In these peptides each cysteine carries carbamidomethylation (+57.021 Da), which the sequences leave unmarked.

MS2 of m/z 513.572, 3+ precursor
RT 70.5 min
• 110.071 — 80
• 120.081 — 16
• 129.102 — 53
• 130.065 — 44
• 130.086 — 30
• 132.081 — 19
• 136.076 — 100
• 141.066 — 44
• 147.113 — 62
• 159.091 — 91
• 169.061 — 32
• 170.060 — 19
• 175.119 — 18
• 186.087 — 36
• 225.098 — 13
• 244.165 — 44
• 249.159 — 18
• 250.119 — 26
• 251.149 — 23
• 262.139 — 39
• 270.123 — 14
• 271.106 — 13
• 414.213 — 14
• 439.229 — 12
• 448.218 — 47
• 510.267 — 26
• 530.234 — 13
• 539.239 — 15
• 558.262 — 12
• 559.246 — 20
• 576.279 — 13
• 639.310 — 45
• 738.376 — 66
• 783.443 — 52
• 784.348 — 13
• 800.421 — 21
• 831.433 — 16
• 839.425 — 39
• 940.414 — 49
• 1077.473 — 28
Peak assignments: 147.113 -> y1, 262.139 -> y2, 448.218 -> y3, 576.279 -> y4, 940.414 -> y7, 1077.473 -> y8, 539.239 -> y8++, 186.087 -> b2, 129.102 -> y1-H2O, 130.086 -> y1-NH3, 558.262 -> y4-H2O, 559.246 -> y4-NH3, 530.234 -> y8-H2O++, 169.061 -> b2-NH3, 225.098 -> HS internal, 251.149 -> LH internal, 414.213 -> YLH internal, 110.071 -> imm H, 136.076 -> imm Y, 159.091 -> imm W
Candidate: ANYLHSNYQWDK (0.99)
Molecular formula: C70H95N19O21; Explained intensity: 58%; Bond coverage: 7 of 11; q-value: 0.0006; Protein: Elongation factor 2, putative (PBANKA_1314800, A0A509AQB1); Measured neutral mass: 1537.694 Da; Order taken from the database: A1-N2, Y3-L4, S6-Y8
Apparently also in the isolation window: WTVEATYR, 2+, precursor 513.26. Ions: 175.119 -> y1, 439.229 -> y3, 510.267 -> y4, 639.310 -> y5, 738.376 -> y6, 839.425 -> y7

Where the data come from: Proteolysis: trypsin. The experiment used Q Exactive Plus as its mass spectrometer.